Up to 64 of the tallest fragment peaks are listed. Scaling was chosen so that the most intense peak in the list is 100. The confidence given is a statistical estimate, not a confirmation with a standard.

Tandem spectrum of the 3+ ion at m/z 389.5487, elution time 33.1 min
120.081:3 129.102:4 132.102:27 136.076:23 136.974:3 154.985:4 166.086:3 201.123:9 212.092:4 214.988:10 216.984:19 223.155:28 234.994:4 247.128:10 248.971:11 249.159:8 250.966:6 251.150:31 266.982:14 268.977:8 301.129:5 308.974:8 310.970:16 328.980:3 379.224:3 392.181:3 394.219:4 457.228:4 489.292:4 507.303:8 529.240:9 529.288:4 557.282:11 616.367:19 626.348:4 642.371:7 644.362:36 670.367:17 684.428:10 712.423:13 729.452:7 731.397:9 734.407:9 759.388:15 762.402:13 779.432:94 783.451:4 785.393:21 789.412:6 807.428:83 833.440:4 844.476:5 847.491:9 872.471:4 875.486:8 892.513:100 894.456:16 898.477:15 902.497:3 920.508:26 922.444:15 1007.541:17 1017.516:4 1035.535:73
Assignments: y1 = 132.102, y2 = 247.128, b2 = 251.150, b4 = 507.303, b5 = 644.362, b6 = 807.428, b7 = 920.508, b8 = 1035.535, y7-H2O = 898.477, b4-H2O = 489.292, b5-H2O = 626.348, b6-H2O = 789.412, b7-H2O = 902.497, b8-H2O = 1017.516, a2 = 223.155, a5 = 616.367, a6 = 779.432, a7 = 892.513, a8 = 1007.541, int(YID) = 392.181, int(KQH) = 394.219, int(HYID) = 529.240, int(KQHY) = 557.282, Y immonium = 136.076
Call: HLKQHYIDL, 99%
Molecular formula: C54H83N15O14; Theoretical neutral mass: 1165.6244 Da; Precursor error: -0.1 ppm; Matched intensity: 65%; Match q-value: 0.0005; Measured neutral mass: 1165.624 Da

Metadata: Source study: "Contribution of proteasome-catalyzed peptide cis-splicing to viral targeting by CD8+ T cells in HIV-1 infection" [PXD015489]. Sample origin: Homo sapiens. Sample conditions: strain: C8166; material: T cell line cells; treatment: uninfected; extract: HLA class I-bound peptides (W6/32 immunoprecipitation). Proteolytic digestion was not part of the sample preparation. The peptides were measured on Orbitrap Fusion Lumos.